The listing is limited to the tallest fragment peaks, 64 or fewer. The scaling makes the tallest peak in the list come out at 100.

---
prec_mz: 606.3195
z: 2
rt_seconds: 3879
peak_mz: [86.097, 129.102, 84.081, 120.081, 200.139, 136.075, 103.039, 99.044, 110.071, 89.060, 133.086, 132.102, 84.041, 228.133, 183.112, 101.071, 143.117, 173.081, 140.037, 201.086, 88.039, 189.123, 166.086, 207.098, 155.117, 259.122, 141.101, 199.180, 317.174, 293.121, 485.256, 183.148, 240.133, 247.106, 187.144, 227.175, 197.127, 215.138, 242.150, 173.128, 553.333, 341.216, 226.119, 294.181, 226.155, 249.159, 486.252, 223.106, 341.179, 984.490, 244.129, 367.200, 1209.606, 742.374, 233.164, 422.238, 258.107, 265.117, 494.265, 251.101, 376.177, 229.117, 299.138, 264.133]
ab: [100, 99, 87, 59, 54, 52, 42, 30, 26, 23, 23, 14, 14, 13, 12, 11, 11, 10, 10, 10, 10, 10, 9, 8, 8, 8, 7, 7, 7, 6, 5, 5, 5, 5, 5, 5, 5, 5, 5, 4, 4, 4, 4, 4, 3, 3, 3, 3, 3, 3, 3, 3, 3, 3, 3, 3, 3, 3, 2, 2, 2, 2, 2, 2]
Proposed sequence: NLLEKDYFGL
Posterior probability: 80%
Alternatives: NLLEKDYFGI (10%)
Measured neutral mass: 1210.624 Da
Annotation (first sequence): Imm-K-NH3 (84.081), Imm-L/I (86.097), Imm-D (88.039), Imm-F (120.081), y(1) (132.102), Imm-Y (136.075), y(2) (189.123), a(2) (200.139), b(2) (228.133), b(3) (341.216), int. LEKD (486.252), y(6) (742.374), y(8) (984.490)

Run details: The biological material was derived from Homo sapiens. Digestion protocol: none (no protease). MS instrument: Q Exactive.